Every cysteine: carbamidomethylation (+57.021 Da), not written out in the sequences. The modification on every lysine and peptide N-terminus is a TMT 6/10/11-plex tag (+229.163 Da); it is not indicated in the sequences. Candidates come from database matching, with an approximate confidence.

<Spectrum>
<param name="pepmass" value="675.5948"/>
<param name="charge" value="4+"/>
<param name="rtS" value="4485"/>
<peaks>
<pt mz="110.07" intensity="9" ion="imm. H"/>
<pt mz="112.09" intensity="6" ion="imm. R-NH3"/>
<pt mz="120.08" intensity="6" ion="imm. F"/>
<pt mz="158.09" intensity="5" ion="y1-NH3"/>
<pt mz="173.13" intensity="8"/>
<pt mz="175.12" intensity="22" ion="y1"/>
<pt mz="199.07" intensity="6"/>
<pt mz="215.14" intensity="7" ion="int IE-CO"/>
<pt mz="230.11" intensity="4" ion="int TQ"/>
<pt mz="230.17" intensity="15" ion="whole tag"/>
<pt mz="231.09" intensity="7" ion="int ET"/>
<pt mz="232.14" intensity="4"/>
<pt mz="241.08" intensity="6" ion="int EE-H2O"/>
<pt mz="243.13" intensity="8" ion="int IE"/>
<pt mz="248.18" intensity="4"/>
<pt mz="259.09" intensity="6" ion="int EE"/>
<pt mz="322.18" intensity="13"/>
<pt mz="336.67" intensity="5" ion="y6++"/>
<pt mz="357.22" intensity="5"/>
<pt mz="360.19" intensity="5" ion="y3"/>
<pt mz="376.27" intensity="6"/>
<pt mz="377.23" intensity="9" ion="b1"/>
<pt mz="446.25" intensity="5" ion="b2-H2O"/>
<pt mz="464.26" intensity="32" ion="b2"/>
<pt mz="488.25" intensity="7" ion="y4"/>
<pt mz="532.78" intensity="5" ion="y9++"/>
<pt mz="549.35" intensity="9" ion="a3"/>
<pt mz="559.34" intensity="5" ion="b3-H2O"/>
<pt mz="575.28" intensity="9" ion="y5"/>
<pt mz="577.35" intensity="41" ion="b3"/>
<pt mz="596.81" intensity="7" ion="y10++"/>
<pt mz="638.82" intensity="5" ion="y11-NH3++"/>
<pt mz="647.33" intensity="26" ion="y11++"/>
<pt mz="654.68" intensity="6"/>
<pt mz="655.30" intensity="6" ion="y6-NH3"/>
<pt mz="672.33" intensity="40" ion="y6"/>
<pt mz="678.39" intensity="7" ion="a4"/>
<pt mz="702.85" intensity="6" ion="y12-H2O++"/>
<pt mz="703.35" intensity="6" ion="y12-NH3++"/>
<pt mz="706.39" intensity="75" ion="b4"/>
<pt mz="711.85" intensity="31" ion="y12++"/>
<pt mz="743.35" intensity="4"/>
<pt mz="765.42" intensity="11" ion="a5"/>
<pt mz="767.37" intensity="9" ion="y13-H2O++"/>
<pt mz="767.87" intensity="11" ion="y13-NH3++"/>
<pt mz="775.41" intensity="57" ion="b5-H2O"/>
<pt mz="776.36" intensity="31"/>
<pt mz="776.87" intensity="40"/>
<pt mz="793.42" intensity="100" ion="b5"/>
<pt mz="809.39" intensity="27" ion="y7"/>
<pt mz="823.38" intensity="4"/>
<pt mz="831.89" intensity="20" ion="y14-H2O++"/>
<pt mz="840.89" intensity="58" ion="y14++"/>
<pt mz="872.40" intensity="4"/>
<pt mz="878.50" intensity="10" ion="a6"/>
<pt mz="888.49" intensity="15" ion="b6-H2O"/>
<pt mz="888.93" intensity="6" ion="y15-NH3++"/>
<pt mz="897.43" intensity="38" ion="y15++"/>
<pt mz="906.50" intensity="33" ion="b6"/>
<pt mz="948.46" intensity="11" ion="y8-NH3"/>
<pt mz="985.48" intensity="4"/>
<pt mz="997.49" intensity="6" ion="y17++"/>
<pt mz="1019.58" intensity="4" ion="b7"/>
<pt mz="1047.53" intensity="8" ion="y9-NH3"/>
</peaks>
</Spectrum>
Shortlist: {"FSIESLLEEETQVRHPSQGQR": "99%"}
Modified residues: only the fixed ones
Elemental formula: C113[13C]4H188N33[15N]O39
Mass error: -13.9 ppm
Share of listed intensity explained: 86%
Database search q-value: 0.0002
Protein: Sorbin and SH3 domain-containing protein 2 (Sorbs2, Q3UTJ2)
Neutral mass: 2698.350 Da

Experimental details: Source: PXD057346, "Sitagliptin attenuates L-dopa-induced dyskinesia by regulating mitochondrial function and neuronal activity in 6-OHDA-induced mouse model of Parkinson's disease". Organism: Mus musculus. Conditions of this sample: run type: fraction series; material: striatum; mixed conditions: vehicle + L-dopa and sitagliptin + L-dopa; fraction: fraction 09. Enzymatic digestion was performed using trypsin. Fragmentation: HCD; instrument: Orbitrap Exploris 240.